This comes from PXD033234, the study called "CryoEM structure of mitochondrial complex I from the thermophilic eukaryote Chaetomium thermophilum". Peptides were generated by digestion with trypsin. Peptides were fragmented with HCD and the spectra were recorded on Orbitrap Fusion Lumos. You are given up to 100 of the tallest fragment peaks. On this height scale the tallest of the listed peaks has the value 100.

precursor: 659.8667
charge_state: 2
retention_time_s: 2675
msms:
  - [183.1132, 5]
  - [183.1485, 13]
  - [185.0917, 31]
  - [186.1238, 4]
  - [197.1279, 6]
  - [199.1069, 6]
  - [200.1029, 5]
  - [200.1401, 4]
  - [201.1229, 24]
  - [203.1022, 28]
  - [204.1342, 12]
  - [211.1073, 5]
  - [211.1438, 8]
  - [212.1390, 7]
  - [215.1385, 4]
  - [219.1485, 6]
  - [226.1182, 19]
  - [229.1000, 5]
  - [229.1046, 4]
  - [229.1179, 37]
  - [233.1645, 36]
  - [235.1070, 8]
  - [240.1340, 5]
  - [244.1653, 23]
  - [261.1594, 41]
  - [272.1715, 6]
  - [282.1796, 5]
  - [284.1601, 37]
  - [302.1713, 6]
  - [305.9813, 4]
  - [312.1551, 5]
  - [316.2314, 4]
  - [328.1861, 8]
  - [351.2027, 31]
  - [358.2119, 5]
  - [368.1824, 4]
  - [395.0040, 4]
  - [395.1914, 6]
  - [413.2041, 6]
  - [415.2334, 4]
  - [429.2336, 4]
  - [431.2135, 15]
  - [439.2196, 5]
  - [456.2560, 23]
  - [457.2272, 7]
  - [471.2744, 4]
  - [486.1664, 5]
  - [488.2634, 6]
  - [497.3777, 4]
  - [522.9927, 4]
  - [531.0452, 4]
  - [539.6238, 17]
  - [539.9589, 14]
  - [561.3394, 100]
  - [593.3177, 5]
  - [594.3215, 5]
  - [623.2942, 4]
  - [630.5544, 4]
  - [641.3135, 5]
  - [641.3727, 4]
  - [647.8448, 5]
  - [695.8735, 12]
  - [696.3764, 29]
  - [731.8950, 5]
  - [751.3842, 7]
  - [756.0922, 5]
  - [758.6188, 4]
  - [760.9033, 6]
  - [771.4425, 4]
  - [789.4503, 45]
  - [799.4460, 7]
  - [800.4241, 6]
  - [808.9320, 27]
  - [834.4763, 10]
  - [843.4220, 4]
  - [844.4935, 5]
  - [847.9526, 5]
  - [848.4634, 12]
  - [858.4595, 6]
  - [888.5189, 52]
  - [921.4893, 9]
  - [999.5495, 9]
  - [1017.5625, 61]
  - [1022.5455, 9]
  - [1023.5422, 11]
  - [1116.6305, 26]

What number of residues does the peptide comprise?
Residue count: 12.

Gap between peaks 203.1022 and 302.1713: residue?
The gap comes to 99.0691. The residue that fits is valine (V), residue mass 99.0684.

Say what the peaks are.
204.1342 (y2); 351.2027 (y3); 561.3394 (y5); 789.4503 (y7); 888.5189 (y8); 1017.5625 (y9); 1116.6305 (y10); 203.1022 (b2); 302.1713 (b3); 431.2135 (b4); 186.1238 (y2-H2O); 771.4425 (y7-H2O); 999.5495 (y9-H2O); 185.0917 (b2-H2O); 284.1601 (b3-H2O); 413.2041 (b4-H2O); 641.3135 (b6-H2O); 183.1132 (int. TV-H2O); 183.1485 (int. PI-CO); 197.1279 (int. VP); 201.1229 (int. TV); 211.1073 (int. VE-H2O); 211.1438 (int. PI); 229.1179 (int. VE); 328.1861 (int. VEV); 358.2119 (int. PIF); 415.2334 (int. PIFG); 429.2336 (int. TVEV); 457.2272 (int. VEVE)

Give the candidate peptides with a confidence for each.
- TTVEVEVPIFGK (prob. 0.99)
Looks chimeric with: FLVPGAPTGLTGLGTHPSPR/3 at m/z 659.03, with 261.1594 (b2); 272.1715 (y2); 456.2560 (y4); 593.3177 (y5); 751.3842 (y7); 921.4893 (y9)